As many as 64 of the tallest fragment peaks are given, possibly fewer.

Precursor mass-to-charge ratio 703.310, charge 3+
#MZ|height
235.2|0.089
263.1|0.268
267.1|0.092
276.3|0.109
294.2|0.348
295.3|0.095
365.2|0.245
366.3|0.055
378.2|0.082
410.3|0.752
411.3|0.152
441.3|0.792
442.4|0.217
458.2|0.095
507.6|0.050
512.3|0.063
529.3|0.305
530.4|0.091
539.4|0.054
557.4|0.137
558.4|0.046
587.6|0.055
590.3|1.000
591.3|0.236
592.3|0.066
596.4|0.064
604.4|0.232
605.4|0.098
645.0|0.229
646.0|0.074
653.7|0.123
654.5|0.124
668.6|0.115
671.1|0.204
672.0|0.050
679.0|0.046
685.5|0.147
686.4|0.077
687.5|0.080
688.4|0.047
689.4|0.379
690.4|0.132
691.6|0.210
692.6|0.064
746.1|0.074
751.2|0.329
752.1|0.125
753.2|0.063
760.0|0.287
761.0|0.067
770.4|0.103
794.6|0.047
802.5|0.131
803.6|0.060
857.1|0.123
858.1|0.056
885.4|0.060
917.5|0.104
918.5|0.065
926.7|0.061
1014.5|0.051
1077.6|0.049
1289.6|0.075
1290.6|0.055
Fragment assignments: 378.2 (y3) | 590.3 (y5) | 689.4 (y6) | 802.5 (y7) | 917.5 (y8) | 1077.6 (y9) | 539.4 (y9²⁺) | 926.7 (y15²⁺) | 596.4 (b9²⁺) | 653.7 (b10²⁺) | 760.0 (b12²⁺) | 770.4 (b6-NH3) | 885.4 (b7-NH3) | 1014.5 (b8-NH3) | 1289.6 (b10-NH3) | 645.0 (b10-H2O²⁺) | 751.2 (b12-H2O²⁺) | 857.1 (b14-H2O²⁺) | 591.3 (y5 13C) | 690.4 (y6 13C) | 803.6 (y7 13C) | 918.5 (y8 13C) | 1290.6 (b10-NH3 13C)
Best candidate: QQC[+71.0371]KDIDEC[+57.0215]DIVPDAC[+57.0215]K [35%]
Precursor neutral mass: 2106.908 Da

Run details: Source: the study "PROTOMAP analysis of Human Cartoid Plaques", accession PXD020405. The analysed material came from Homo sapiens. Sample details: material: carotid atherosclerotic plaque tissue; clinical group: carotid atherosclerosis; method: SDS-PAGE in-gel tryptic digest, label-free LC-MS/MS; fraction: gel band 9. Digestion protease: trypsin. Fragmentation = CID. Expect fragment mass errors of up to 0.5 m/z.